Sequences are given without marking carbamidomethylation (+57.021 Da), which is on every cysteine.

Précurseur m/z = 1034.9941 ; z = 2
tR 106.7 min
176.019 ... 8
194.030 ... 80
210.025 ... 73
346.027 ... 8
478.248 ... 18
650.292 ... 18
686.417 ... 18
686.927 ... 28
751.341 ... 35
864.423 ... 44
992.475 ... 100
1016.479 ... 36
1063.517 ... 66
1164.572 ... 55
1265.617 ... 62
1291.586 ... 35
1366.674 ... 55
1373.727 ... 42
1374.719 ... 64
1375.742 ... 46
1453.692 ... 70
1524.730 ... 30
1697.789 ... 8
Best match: VTATGDASTTTAGALTGDATMR (prob. 0.99)
Formula: C82H141N25O35S
Precursor mass error: -0.3 ppm
Bond coverage: 11 of 21
Source protein: Flagellar hook-associated protein 2 (fliD, Q88ES7)
Species: Pseudomonas putida
Order not shown by the fragments: V1-D6, G13-A14, G17-D18, A19-R22
Peaks accounted for: 478.248 = y4, 650.292 = y6, 751.341 = y7, 864.423 = y8, 992.475 = y10, 1063.517 = y11, 1164.572 = y12, 1265.617 = y13, 1366.674 = y14, 1453.692 = y15, 1524.730 = y16

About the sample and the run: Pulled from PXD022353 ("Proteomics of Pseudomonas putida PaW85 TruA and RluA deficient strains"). The sample was taken from Pseudomonas putida KT2440. Recorded for this sample: strain: PaW85 (KT2440 isogenic); material: whole cells; genotype: rluA deletion; medium: M9 glucose + casamino acids; time: mid-log phase. The sample was digested using trypsin. Spectrometer: LTQ Orbitrap XL.